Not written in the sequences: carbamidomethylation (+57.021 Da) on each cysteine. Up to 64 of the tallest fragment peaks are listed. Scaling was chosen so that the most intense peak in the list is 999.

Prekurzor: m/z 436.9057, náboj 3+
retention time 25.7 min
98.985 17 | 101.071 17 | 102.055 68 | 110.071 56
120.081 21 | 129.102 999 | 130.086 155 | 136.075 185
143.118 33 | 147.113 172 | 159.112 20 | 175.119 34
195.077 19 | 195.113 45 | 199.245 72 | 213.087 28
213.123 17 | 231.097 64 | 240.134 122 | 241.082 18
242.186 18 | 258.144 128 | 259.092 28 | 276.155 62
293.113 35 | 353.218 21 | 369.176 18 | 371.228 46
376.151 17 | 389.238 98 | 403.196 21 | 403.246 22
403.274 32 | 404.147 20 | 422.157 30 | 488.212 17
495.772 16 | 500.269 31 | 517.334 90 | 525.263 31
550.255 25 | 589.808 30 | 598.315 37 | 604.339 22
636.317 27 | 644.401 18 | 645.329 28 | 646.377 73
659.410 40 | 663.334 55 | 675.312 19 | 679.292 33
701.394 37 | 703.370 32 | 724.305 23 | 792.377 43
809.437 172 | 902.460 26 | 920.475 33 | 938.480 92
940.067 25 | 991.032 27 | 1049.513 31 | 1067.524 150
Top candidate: LKEEYEKLEK, near certain
Chemical formula: C59H97N13O20
Theoretical neutral mass: 1307.6973 Da
Precursor error: -1.5 ppm
Matched intensity: 75%
Cleavages seen: 9 of 9
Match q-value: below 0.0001
Residues whose order the peaks leave open: none
Ions assigned:
98.985 17 [n/a] | 101.071 17 [n/a] | 102.055 68 [immonium E] | 110.071 56 [n/a]
120.081 21 [n/a] | 129.102 999 [y1-H2O] | 130.086 155 [y1-NH3] | 136.075 185 [immonium Y]
143.118 33 [n/a] | 147.113 172 [y1] | 159.112 20 [n/a] | 175.119 34 [n/a]
195.077 19 [n/a] | 195.113 45 [n/a] | 199.245 72 [n/a] | 213.087 28 [n/a]
213.123 17 [n/a] | 231.097 64 [internal-EE-CO] | 240.134 122 [n/a] | 241.082 18 [internal-EE-H2O]
242.186 18 [b2] | 258.144 128 [y2-H2O] | 259.092 28 [internal-EE] | 276.155 62 [y2]
293.113 35 [internal-EY] | 353.218 21 [b3-H2O] | 369.176 18 [n/a] | 371.228 46 [b3]
376.151 17 [n/a] | 389.238 98 [y3] | 403.196 21 [n/a] | 403.246 22 [n/a]
403.274 32 [n/a] | 404.147 20 [internal-EEY-H2O] | 422.157 30 [internal-EEY] | 488.212 17 [n/a]
495.772 16 [n/a] | 500.269 31 [b4] | 517.334 90 [y4] | 525.263 31 [y8-H2O++]
550.255 25 [n/a] | 589.808 30 [n/a] | 598.315 37 [y9++] | 604.339 22 [n/a]
636.317 27 [n/a] | 644.401 18 [n/a] | 645.329 28 [b5-H2O] | 646.377 73 [y5]
659.410 40 [n/a] | 663.334 55 [b5] | 675.312 19 [n/a] | 679.292 33 [n/a]
701.394 37 [n/a] | 703.370 32 [n/a] | 724.305 23 [n/a] | 792.377 43 [b6]
809.437 172 [y6] | 902.460 26 [b7-H2O] | 920.475 33 [b7] | 938.480 92 [y7]
940.067 25 [n/a] | 991.032 27 [n/a] | 1049.513 31 [y8-H2O] | 1067.524 150 [y8]

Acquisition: Taxon: Schistosoma mansoni. The sample: material: esophageal fragment of adult worm; time: adult, 45 days after mouse infection. The digesting enzyme was trypsin. The data come from Q Exactive HF.